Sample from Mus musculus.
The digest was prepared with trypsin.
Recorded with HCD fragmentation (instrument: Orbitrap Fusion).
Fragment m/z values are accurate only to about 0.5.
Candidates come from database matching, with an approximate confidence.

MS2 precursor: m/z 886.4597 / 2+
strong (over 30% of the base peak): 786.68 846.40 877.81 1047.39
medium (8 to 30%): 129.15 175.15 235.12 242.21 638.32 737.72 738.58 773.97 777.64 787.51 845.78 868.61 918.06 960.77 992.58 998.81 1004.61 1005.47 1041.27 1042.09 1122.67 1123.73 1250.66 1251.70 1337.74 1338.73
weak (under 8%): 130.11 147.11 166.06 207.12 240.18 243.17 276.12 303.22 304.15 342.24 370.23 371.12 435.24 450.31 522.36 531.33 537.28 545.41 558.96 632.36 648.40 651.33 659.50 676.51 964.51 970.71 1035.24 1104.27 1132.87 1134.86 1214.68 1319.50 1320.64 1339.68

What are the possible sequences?
1. LSPHSQGTNIVTSFQR (99%)

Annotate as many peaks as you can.
786.68 (y14²⁺); 877.81 (prec-H2O²⁺); 777.64 (y14-H2O²⁺); 737.72 (y6 or y13²⁺); 1337.74 (y12); 1338.73 (y12 iso1); 1122.67 (y10); 1250.66 (y11); 1251.70 (y11 iso1); 1123.73 (y10 iso1); 638.32 (y5); 175.15 (y1); 537.28 (y4); 435.24 (b4); 964.51 (y8); 632.36 (b6-H2O); 1134.86 (b11); 522.36 (b5); 303.22 (y2); 450.31 (y3)

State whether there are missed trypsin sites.
No missed sites.

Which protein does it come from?
Protein NYNRIN (Nynrin, Q5DTZ0), residues 703 to 718.

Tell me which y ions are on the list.
y1, y2, y3, y4, y5, y8, y10, y11, y12 and y14.